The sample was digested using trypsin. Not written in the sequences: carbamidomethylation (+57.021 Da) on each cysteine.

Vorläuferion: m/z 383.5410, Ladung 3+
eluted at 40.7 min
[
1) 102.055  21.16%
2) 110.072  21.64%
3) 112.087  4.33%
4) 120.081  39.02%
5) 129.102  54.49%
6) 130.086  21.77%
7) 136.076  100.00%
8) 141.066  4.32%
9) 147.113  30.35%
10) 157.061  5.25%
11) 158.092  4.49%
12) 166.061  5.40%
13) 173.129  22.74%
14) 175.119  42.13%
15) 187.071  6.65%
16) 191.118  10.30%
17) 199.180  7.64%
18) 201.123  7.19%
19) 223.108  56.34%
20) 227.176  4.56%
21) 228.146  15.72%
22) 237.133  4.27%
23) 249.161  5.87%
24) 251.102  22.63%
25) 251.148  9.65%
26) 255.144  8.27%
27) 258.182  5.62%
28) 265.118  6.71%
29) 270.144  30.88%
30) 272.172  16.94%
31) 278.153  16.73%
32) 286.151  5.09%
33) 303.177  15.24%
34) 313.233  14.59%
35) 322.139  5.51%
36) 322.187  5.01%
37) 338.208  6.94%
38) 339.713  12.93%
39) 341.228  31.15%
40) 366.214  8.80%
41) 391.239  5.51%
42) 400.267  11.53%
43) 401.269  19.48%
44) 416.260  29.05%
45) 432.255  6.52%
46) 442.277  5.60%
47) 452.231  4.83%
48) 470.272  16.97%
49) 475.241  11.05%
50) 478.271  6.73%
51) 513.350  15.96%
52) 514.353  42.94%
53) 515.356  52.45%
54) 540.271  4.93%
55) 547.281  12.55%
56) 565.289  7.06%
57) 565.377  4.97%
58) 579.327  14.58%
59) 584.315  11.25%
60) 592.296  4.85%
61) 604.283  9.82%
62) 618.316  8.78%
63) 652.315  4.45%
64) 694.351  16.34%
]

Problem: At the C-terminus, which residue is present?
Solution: That is lysine (K).

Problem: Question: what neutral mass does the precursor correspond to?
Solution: 1147.601 Da, found by subtracting 1.00728 from the m/z and multiplying the difference by 3.

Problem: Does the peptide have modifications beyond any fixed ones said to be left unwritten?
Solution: No, none.

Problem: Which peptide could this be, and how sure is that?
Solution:
  RALENSSIMK [99%]

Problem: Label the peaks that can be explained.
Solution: 102.055 imm(E), 112.087 imm(R-NH3), 129.102 y1-H2O, 130.086 y1-NH3, 147.113 y1, 228.146 b2, 278.153 y2, 313.233 a3, 341.228 b3, 391.239 y3, 442.277 a4, 452.231 y8-H2O(2+), 470.272 b4, 478.271 y4, 584.315 b5